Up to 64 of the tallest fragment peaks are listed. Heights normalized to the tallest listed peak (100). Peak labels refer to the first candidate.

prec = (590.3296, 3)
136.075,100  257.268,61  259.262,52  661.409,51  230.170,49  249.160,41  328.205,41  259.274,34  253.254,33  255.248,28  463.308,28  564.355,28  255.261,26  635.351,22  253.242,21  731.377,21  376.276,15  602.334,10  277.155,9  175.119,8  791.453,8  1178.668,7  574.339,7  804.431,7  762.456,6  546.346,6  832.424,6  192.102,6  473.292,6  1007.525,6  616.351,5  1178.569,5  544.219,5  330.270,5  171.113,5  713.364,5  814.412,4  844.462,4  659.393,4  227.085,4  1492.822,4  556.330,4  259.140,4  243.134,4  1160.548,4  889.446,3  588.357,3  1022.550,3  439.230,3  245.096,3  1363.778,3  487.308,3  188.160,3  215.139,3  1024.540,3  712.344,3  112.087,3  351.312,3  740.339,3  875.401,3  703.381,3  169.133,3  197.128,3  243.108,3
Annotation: Y immonium at 136.075 | whole tag at 230.170 | a2 at 249.160 | b2 at 277.155 | y1 at 376.276 | y2 at 463.308 | y3-H2O at 546.346 | int. K[+229.1629]DT-H2O at 556.330 | y3 at 564.355 | int. K[+229.1629]DT at 574.339 | int. EK[+229.1629]D at 602.334 | int. EEK[+229.1629] at 616.351 | y4 at 661.409 | int. EK[+229.1629]DT at 703.381 | int. EEK[+229.1629]D at 731.377 | y5 at 762.456 | b6 at 1007.525 | y8 at 1363.778 | y9 at 1492.822
Leading candidate: YLEEK[+229.1629]DTPTSK[+229.1629] - very high
PTMs: a TMT 6/10/11-plex tag on K5 and a TMT 6/10/11-plex tag on K11; Molecular formula: C73[13C]8H131N15[15N]2O26; Monoisotopic mass: 1767.9660 Da; Mass error: +0.5 ppm; Cleavages seen: 7 of 10; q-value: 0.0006; Species: Mytilus galloprovincialis; Measured neutral mass: 1767.967 Da

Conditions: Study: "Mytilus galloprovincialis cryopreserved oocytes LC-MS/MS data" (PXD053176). Sampled organism(s): Mytilus galloprovincialis. The study tests how two cryoprotectants, dimethyl sulfoxide and ethylene glycol, affect Mediterranean mussel oocytes, either alone with flash freezing or followed by monitored slow freezing, against seawater controls. Oocytes from four females were split into five treatments. The 20 samples were TMT-labelled and pooled, so each run holds a mix of conditions. Conditions of this sample: material: oocytes; multiplexed conditions: seawater control, DMSO 1.5 M, ethylene glycol 1.5 M, each cryoprotectant with flash freezing or monitored slow freezing; fraction: 2. Protease used: trypsin. The measurements were made on LTQ Orbitrap Elite.